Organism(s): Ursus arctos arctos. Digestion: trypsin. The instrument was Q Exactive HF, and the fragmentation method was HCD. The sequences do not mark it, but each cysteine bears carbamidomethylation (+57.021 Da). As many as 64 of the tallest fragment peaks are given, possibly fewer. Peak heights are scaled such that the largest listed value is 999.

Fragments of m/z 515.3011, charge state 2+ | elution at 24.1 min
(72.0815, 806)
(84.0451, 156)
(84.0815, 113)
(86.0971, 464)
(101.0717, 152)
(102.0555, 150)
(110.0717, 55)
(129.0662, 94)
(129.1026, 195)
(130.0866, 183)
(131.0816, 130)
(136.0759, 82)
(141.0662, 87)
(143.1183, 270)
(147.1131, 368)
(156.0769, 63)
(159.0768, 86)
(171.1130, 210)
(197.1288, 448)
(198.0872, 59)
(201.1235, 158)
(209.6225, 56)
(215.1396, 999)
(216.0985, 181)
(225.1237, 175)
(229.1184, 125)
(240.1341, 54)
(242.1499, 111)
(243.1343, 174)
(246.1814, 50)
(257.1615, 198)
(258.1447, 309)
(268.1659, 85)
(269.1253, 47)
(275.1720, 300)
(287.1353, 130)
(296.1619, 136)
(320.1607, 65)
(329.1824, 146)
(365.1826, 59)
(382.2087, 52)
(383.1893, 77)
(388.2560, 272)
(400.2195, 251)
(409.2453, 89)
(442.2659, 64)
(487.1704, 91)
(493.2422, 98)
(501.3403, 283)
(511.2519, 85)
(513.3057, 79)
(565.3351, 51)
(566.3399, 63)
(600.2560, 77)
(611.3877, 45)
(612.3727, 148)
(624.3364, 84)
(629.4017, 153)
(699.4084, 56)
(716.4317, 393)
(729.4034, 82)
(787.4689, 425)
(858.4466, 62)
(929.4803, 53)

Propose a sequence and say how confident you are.
ELASQLIQK 99%

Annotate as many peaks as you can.
| m/z | ion |
|---|---|
| 147.1131 | y(1) |
| 275.1720 | y(2) |
| 388.2560 | y(3) |
| 501.3403 | y(4) |
| 629.4017 | y(5) |
| 716.4317 | y(6) |
| 787.4689 | y(7) |
| 243.1343 | b(2) |
| 129.1026 | y(1)-H2O |
| 130.0866 | y(1)-NH3 |
| 257.1615 | y(2)-H2O |
| 258.1447 | y(2)-NH3 |
| 612.3727 | y(5)-NH3 |
| 699.4084 | y(6)-NH3 |
| 442.2659 | y(8)-NH3^2+ |
| 225.1237 | b(2)-H2O |
| 296.1619 | b(3)-H2O |
| 383.1893 | b(4)-H2O |
| 511.2519 | b(5)-H2O |
| 624.3364 | b(6)-H2O |
| 102.0555 | a(1) |
| 215.1396 | a(2) |
| 131.0816 | int AS-CO |
| 141.0662 | int AS-H2O |
| 159.0768 | int AS |
| 198.0872 | int SQ-H2O |
| 216.0985 | int SQ |
| 242.1499 | int QL |
| 269.1253 | int ASQ-H2O |
| 287.1353 | int ASQ |
| 329.1824 | int SQL |
| 400.2195 | int LASQ |
| 84.0451 | E-H2O immonium |
| 84.0815 | K-NH3 immonium |
| 86.0971 | L/I immonium |
| 101.0717 | Q immonium |

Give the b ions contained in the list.
b2.